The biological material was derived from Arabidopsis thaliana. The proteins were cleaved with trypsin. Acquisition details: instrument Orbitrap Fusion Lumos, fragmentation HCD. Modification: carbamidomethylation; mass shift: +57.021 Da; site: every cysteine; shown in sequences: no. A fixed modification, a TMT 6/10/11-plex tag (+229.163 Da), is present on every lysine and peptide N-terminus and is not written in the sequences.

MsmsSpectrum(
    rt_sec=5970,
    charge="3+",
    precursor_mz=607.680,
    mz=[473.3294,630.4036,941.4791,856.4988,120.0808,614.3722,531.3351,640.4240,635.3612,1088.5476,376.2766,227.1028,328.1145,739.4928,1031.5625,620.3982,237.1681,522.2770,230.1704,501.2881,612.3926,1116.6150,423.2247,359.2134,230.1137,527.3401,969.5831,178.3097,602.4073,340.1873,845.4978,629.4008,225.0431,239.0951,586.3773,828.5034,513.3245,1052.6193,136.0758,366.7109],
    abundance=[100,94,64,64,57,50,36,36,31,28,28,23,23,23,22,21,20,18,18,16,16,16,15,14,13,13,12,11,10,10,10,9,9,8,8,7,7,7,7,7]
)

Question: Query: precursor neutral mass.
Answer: The m/z less the proton mass (1.00728), all multiplied by 3, is 1820.018 Da.

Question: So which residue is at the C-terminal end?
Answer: Lysine, K.

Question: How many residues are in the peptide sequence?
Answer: 12 residues long.

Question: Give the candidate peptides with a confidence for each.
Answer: DGVLPDDFLFPK (prob. 99%)

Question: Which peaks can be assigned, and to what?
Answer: imm. F (120.0808), intact tag (230.1704), y2²⁺ (237.1681), PDD internal (328.1145), y1 (376.2766), y2 (473.3294), b3 (501.2881), a4 (586.3773), b4 (614.3722), y3 (620.3982), b7 (941.4791), b8 (1088.5476)

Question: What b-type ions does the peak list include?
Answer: b3, b4, b7 and b8.

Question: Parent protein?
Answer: Pentatricopeptide repeat-containing protein At1g19720 (DYW7, Q9FXH1), residues 175 to 186 (not unique: other genes encoding it, 3).

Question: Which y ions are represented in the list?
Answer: y1, y2 and y3.

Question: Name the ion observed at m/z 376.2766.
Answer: m/z 376.2766 is identified as y1, representing the last residue (K), charge 1+.